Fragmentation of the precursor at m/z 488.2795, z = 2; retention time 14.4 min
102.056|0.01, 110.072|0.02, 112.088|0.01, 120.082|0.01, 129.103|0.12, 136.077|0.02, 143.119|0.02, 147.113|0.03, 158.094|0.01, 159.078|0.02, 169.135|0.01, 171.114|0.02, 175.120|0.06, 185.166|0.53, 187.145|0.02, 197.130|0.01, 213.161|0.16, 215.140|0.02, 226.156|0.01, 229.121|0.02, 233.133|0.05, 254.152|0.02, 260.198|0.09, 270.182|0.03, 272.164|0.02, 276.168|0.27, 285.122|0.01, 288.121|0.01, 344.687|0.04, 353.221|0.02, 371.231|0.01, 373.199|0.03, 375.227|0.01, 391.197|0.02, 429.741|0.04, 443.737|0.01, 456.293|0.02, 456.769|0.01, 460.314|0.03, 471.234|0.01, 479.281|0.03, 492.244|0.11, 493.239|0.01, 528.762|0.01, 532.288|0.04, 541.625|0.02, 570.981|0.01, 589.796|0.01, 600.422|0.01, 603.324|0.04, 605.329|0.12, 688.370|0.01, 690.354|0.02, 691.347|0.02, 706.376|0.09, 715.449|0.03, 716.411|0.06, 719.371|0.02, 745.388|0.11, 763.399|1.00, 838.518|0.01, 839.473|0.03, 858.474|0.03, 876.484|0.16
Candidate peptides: {"VLGTLTDTR": "99%"}
Chemical formula: C41H74N12O15; Precursor mass error: +4.9 ppm; Intensity explained: 77%; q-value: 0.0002; Observed mass: 974.544 Da; Residues whose order the peaks leave open: none
Identified fragments: 175.120 [y1], 276.168 [y2], 391.197 [y3], 492.244 [y4], 605.329 [y5], 706.376 [y6], 763.399 [y7], 876.484 [y8], 213.161 [b2], 270.182 [b3], 371.231 [b4], 158.094 [y1-NH3], 688.370 [y6-H2O], 344.687 [y6-H2O++], 745.388 [y7-H2O], 373.199 [y7-H2O++], 858.474 [y8-H2O], 429.741 [y8-H2O++], 353.221 [b4-H2O], 185.166 [a2], 143.119 [internal LG-CO], 159.078 [internal GT], 171.114 [internal LG], 187.145 [internal TL-CO], 197.130 [internal TL-H2O], 215.140 [internal TL], 254.152 [internal LGT-H2O], 272.164 [internal LGT], 112.088 [immonium R-NH3]

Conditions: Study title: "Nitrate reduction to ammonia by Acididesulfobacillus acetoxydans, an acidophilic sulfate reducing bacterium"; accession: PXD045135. The origin of the sample is Acididesulfobacillus acetoxydans. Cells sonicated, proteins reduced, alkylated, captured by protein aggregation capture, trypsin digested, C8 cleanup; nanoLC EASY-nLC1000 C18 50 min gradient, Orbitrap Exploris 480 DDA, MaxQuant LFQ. The sample: strain: DSM 29876; material: cells; medium: anoxic basal medium with glycerol and yeast extract; time: mid-exponential phase; treatment: sulfate as electron acceptor (20 mM sulfate). Digest: trypsin. Data were collected with HCD fragmentation on Orbitrap Exploris 480.